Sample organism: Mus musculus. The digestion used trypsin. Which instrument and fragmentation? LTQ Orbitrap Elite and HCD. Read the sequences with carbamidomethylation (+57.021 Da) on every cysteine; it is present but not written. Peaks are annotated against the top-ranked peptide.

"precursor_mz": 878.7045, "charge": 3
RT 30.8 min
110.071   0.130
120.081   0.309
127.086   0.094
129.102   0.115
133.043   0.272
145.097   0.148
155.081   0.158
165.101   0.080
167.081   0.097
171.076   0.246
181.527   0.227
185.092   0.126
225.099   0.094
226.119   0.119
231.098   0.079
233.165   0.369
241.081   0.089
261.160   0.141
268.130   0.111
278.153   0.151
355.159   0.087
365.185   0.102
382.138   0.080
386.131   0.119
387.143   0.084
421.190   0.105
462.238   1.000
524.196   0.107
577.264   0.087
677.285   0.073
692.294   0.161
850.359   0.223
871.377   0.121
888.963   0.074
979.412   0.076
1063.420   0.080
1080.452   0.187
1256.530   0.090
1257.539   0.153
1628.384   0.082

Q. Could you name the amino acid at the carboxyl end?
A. That is lysine (K).

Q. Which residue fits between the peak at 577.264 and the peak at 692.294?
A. The gap comes to 115.030. The residue that fits is aspartate (D), residue mass 115.027.

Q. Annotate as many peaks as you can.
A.
| m/z | ion |
|---|---|
| 110.071 | H immonium |
| 120.081 | F immonium |
| 129.102 | y1-H2O |
| 133.043 | C(cam) immonium |
| 167.081 | int SP-H2O |
| 185.092 | int SP |
| 225.099 | int HS |
| 231.098 | int TE |
| 233.165 | a2 |
| 261.160 | b2 |
| 278.153 | y2 |
| 355.159 | int PEQ |
| 365.185 | y3 |
| 421.190 | b3 |
| 462.238 | y4 |
| 524.196 | int CPEH |
| 577.264 | y5 |
| 677.285 | int PEHSPE |
| 692.294 | y6 |
| 850.359 | y8 |
| 871.377 | b7 |
| 979.412 | y9 |
| 1063.420 | y10-NH3 |
| 1080.452 | y10 |

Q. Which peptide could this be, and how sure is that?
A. LFCPEHSPEQEEATESADDPSMK
Confidence in the match: 99%

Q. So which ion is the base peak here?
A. Peak m/z 462.238 -> y4: the last 4 residues (PSMK), charge 1+.